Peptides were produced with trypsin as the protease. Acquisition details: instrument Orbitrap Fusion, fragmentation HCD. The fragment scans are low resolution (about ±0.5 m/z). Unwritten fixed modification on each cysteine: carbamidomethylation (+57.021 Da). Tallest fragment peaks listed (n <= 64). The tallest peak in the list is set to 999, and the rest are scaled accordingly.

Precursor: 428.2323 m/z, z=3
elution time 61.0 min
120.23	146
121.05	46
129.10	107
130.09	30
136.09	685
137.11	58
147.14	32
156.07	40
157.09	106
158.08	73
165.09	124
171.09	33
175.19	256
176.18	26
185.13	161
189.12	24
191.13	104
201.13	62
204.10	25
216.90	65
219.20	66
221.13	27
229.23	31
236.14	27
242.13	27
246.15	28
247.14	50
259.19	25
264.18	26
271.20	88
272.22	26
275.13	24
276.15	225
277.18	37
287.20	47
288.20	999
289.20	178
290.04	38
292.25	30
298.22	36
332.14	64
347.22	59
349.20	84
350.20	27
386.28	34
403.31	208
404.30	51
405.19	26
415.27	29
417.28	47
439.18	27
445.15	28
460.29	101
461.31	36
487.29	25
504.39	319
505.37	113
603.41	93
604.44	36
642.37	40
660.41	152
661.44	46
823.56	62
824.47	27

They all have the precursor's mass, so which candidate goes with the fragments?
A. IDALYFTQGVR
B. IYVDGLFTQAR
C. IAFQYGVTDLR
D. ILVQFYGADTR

Choice C (IAFQYGVTDLR). Ion types: b and y; matched: 4 for A, 4 for B, 10 for C and 3 for D.

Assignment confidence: 99%
Identified fragments: [(120.23, "immonium F"), (136.09, "immonium Y"), (157.09, "a2 or y1-H2O"), (175.19, "y1"), (185.13, "b2"), (271.20, "y2-NH3"), (288.20, "y2"), (386.28, "y3-NH3"), (403.31, "y3"), (404.30, "y3 iso1"), (460.29, "b4"), (461.31, "b4 iso1"), (487.29, "y4-NH3"), (504.39, "y4"), (505.37, "y4 iso1"), (603.41, "y5"), (604.44, "y5 iso1"), (660.41, "y6"), (661.44, "y6 iso1"), (823.56, "y7"), (824.47, "y7 iso1")]